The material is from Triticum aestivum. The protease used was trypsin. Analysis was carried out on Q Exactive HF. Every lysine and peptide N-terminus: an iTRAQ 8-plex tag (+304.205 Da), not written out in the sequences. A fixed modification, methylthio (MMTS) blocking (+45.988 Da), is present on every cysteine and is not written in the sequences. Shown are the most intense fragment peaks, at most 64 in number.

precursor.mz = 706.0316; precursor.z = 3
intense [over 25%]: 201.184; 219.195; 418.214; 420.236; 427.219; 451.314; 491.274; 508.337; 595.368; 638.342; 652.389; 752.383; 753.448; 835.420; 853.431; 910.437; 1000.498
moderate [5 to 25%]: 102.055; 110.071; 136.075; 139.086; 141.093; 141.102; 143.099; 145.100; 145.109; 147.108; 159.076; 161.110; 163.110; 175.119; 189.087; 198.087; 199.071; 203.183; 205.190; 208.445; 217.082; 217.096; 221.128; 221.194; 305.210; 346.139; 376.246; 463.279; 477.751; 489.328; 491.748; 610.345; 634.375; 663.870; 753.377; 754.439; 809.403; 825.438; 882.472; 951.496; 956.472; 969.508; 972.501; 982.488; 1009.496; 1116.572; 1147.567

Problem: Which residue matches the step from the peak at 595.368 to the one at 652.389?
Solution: The spacing comes out at 57.021. That corresponds to glycine (G), residue mass 57.021.

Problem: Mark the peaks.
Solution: b5 at 853.431, y4 at 652.389, b5-H2O at 835.420, b4 at 752.383, b6 at 1000.498, b1 at 420.236, y2 at 508.337, b2 at 491.274, b3 at 638.342, y3 at 595.368, y1 at 451.314, b7 at 1147.567, b6-H2O at 982.488, y7 at 969.508, int(SE) at 217.082, whole tag at 305.210, a6 at 972.501, Imm-E at 102.055, int(SE-H2O) at 199.071, a5 at 825.438, int(TG) at 159.076, a3 at 610.345, y6 at 882.472, int(SE-CO) at 189.087, y7-H2O at 951.496, y8 at 1116.572, y4-H2O at 634.375, a2 at 463.279

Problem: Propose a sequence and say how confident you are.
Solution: DAFNTFFSETGSGK [99%]

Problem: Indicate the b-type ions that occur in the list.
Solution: b1, b2, b3, b4, b5, b6 and b7.

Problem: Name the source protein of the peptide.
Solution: Tubulin alpha chain (LOC123092948, A4K4Z0), residues 47 to 60 (not unique: other genes encoding it, 1).